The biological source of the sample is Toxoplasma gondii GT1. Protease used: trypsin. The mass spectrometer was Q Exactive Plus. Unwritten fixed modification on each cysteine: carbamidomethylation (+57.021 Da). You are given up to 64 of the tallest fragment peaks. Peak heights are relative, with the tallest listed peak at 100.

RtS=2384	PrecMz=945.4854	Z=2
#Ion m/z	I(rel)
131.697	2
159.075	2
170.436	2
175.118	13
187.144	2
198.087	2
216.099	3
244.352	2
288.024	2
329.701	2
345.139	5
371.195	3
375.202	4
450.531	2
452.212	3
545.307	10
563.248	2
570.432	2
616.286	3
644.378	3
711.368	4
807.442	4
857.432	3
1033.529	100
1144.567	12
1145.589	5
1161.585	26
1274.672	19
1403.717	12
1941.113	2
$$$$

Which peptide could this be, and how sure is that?
LGTSQELQPEYVAVAER
Estimated confidence: very strong, 99%

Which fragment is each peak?
175.118 (y1 +R); 375.202 (y3 +AE); 545.307 (y5 +AV); 644.378 (y6 +V); 807.442 (y7 +Y); 1033.529 (y9 +PE); 1161.585 (y10 +Q); 1274.672 (y11 +L); 1403.717 (y12 +E); 616.286 (b6); 857.432 (b8 +LQ); 1144.567 (y10-17); 711.368 (b7-18); 159.075 (internal GT); 198.087 (internal SQ-18); 216.099 (internal SQ); 345.139 (internal SQE); 371.195 (internal QEL)

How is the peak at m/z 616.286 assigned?
m/z 616.286 = b6; the first 6 residues (LGTSQE), charge 1+.

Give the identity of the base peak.
m/z 1033.529 is assigned as y9, that is, the last 9 residues (PEYVAVAER), charge 1+.

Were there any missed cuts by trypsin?
It has none.

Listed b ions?
b6 and b8.